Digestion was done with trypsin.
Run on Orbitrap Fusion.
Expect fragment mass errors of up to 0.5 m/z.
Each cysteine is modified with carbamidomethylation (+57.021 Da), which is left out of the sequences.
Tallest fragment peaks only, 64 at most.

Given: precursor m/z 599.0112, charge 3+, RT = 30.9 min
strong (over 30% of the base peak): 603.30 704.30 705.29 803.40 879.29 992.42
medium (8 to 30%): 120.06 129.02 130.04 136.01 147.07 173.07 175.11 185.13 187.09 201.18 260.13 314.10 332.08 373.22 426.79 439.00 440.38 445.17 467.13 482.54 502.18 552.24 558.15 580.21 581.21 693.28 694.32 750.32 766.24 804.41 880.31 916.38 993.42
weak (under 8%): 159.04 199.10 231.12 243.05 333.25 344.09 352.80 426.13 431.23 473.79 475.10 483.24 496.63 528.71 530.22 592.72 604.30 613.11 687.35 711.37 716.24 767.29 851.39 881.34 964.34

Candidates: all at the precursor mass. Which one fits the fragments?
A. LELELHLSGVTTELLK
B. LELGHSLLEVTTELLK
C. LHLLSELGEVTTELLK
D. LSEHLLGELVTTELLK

D (LSEHLLGELVTTELLK). Number of matched b and y ions: 14 for A, 15 for B, 15 for C and 20 for D.

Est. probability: 99%
Peak annotations:
704.30: y6
879.29: b8
803.40: y7
992.42: b9
705.29: y6 13C
603.30: y5
580.21: b5
880.31: b8 13C
693.28: b6
373.22: y3
467.13: b4
260.13: y2
147.07: y1
129.02: y1-H2O
993.42: b9 13C
804.41: y7 13C
187.09: y3²⁺
916.38: y8
502.18: y4
750.32: b7
581.21: b5 13C
440.38: b8²⁺
201.18: b2
552.24: a5 or y10²⁺
173.07: a2
694.32: b6 13C
496.63: b9²⁺
604.30: y5 13C
431.23: b8-H2O²⁺
352.80: y6²⁺
687.35: y6-NH3
243.05: y2-NH3